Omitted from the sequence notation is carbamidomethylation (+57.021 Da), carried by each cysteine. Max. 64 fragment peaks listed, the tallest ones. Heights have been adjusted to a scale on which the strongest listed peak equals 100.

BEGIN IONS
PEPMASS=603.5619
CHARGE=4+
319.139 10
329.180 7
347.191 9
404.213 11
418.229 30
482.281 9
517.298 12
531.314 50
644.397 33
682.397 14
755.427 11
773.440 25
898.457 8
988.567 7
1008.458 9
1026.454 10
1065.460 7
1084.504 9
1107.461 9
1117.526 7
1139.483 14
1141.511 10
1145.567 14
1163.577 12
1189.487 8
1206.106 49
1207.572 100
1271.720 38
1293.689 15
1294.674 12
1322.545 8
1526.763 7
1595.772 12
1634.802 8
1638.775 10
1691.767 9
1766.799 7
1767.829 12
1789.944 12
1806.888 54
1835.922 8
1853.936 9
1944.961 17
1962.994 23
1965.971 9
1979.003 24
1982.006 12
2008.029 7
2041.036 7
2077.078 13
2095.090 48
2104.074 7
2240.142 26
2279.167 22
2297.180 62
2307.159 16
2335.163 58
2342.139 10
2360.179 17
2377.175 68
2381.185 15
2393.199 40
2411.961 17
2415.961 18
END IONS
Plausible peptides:
1) NGFIQSLKDDPSVSKEILAEAK with a sodium ion in place of a proton (+21.982 Da); the site is not settled - 40%
Measured neutral mass: 2410.218 Da
Annotated peaks: 319.139 -> b3, 329.180 -> y3-18, 347.191 -> y3, 418.229 -> y4, 531.314 -> y5, 644.397 -> y6, 755.427 -> y7-18, 773.440 -> y7, 988.567 -> y9, 1271.720 -> y12, 1962.994 -> y18-17, 2279.167 -> y21-18, 2297.180 -> y21

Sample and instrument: Source organism: Homo sapiens. The study asks how hypoxia promotes glycolysis beyond HIF-1-driven transcription of glycolytic enzymes. Rate-limiting glycolytic enzymes were immunoprecipitated from Caco-2 intestinal epithelial cells kept in normoxia or hypoxia (1% O2), and their interactomes were analysed by mass spectrometry. Protease used: trypsin. Instrument: Q Exactive. Multiply charged fragments may be listed at their singly charged m/z, since the data were charge-deconvoluted.